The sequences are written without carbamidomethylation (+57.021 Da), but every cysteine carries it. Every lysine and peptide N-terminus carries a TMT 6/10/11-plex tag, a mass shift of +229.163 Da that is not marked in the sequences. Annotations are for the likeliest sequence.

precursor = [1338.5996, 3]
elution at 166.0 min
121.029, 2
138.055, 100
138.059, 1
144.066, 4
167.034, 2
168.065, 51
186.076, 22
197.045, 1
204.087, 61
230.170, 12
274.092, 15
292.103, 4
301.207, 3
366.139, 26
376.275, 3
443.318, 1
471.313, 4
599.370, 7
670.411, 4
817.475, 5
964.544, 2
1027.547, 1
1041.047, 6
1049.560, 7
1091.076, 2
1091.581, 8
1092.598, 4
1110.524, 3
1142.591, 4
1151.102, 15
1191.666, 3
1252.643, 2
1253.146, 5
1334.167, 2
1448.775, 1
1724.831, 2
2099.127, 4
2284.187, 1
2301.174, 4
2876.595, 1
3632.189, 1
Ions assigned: 376.275 [y1 +K], 301.207 [b1 +A], 471.313 [b3 +GL], 599.370 [b4 +Q], 670.411 [b5 +A], 817.475 [b6 +F], 964.544 [b7 +F], 1092.598 [b8 +Q], 1191.666 [b9 +V], 1448.775 [b11 +QE], 443.318 [a3], 138.055 [HexNAc fragment], 144.066 [HexNAc fragment], 168.065 [HexNAc-2H2O], 186.076 [HexNAc-H2O], 204.087 [HexNAc], 274.092 [NeuAc-H2O], 292.103 [NeuAc], 366.139 [HexHexNAc], 1049.560 [Y0^2+], 1151.102 [Y1^2+], 1252.643 [Y2^2+], 2301.174 [Y1], 230.170 [tag ion], 1253.146 [Y2^2+ M+1]
Best candidate: AGLQAFFQVQECN[+1913.6770]K with an M+2 precursor
Chance of being right: 90%
Modified residues: an N-glycan of composition HexNAc4Hex5NeuAc1 on N13
Calculated mass: 4010.7853 Da
Matched intensity: 90%
From protein: Ceruloplasmin (CP, P00450)
Residues: 346-359
Neutral mass: 4012.777 Da (M+2 peak)
Order not shown by the fragments: G2-L3, Q10-E11, C12-N13

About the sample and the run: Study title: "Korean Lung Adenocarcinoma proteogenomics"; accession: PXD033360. Sample organism: Homo sapiens. Conditions of this sample: material: lung tissue; clinical group: never-smoker lung adenocarcinoma without EGFR or ALK alteration; extract: tryptic peptides, high-pH reversed-phase fraction, global proteome; fraction: 12. Cleavage enzyme: trypsin. MS instrument: Q Exactive | fragmentation: HCD.